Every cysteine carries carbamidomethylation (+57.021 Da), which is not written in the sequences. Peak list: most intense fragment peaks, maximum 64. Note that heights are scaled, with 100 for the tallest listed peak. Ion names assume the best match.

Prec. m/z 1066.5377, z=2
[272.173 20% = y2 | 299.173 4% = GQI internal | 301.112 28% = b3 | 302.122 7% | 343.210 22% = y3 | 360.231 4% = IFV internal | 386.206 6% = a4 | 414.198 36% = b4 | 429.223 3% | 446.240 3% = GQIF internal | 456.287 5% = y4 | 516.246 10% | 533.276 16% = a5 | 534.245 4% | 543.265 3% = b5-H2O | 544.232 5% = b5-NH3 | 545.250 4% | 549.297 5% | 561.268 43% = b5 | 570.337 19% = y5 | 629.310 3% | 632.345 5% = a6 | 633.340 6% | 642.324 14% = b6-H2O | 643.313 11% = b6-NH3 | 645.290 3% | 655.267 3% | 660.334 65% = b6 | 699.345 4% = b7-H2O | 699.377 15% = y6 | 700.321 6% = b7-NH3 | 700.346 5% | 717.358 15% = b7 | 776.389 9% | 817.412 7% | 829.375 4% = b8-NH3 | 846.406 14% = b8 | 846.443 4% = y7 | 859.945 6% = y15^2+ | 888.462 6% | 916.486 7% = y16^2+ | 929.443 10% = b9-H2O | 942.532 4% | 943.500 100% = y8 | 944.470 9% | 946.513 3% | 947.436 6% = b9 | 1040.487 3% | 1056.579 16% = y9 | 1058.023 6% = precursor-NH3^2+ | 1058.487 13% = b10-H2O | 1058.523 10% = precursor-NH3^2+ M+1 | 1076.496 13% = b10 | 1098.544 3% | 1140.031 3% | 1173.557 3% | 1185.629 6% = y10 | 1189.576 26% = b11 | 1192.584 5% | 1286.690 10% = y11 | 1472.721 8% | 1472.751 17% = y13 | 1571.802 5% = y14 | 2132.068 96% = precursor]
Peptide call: DGQIFVGETEIPFENLAPR
Chance of being right: 0.99
Other possibilities: none close
Modifications: none; Error: +1.1 ppm; Explained intensity: 86%; Bond coverage: 15 of 18; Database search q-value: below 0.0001; Protein: TolR protein (tolR, A0A0H3CEM6); Protein positions: 83-101; Organism: Caulobacter vibrioides; Measured neutral mass: 2131.061 Da; Residues the ladder does not order: D1-Q3, P18-R19

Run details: The specimen is from Caulobacter vibrioides NA1000. The sample: strain: NA1000; material: whole cells. Digestion: trypsin. These spectra were measured on timsTOF Pro.